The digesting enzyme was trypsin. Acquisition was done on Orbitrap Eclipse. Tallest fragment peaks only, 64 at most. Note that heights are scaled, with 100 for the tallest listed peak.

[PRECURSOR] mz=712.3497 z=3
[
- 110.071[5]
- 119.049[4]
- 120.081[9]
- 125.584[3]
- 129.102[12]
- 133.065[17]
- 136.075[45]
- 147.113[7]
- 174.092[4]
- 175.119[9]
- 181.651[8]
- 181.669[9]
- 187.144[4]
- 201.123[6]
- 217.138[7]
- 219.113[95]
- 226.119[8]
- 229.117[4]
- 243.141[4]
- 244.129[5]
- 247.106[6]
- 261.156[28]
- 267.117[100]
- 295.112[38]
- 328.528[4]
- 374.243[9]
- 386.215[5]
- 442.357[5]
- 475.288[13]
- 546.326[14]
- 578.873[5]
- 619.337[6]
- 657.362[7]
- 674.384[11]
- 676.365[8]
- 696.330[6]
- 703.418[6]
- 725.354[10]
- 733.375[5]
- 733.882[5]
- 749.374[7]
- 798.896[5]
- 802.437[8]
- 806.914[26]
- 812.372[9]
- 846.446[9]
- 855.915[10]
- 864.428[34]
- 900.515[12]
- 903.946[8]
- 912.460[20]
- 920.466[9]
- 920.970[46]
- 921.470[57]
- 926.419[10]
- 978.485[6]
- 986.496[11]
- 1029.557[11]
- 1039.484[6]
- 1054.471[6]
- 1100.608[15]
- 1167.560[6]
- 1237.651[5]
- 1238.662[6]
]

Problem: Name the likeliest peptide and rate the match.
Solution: YMIDFNNHANLQQATINK 0.99

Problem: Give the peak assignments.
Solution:
| m/z | ion |
|---|---|
| 147.113 | y1 +K |
| 261.156 | y2 +N |
| 374.243 | y3 +I |
| 475.288 | y4 +T |
| 546.326 | y5 +A |
| 674.384 | y6 +Q |
| 802.437 | y7 +Q |
| 1100.608 | y10 +ANL |
| 619.337 | y11^2+ +H |
| 676.365 | y12^2+ +N |
| 733.375 | y13^2+ +N |
| 806.914 | y14^2+ +F |
| 864.428 | y15^2+ +D |
| 920.970 | y16^2+ +I |
| 986.496 | y17^2+ +M |
| 295.112 | b2 +YM |
| 129.102 | y1-18 |
| 244.129 | y2-17 |
| 657.362 | y6-17 |
| 855.915 | y15-17^2+ |
| 912.460 | y16-17^2+ |
| 267.117 | a2 |
| 201.123 | internal ID-28 |
| 229.117 | internal ID |
| 110.071 | imm(H) |
| 120.081 | imm(F) |
| 136.075 | imm(Y) |
| 733.882 | y13^2+ isotope |
| 921.470 | y16^2+ isotope |

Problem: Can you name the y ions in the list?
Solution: y1, y2, y3, y4, y5, y6, y7, y10, y11, y12, y13, y14, y15, y16 and y17.

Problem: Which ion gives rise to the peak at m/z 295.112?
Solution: m/z 295.112 is due to b2, that is, the first 2 residues (YM), charge 1+.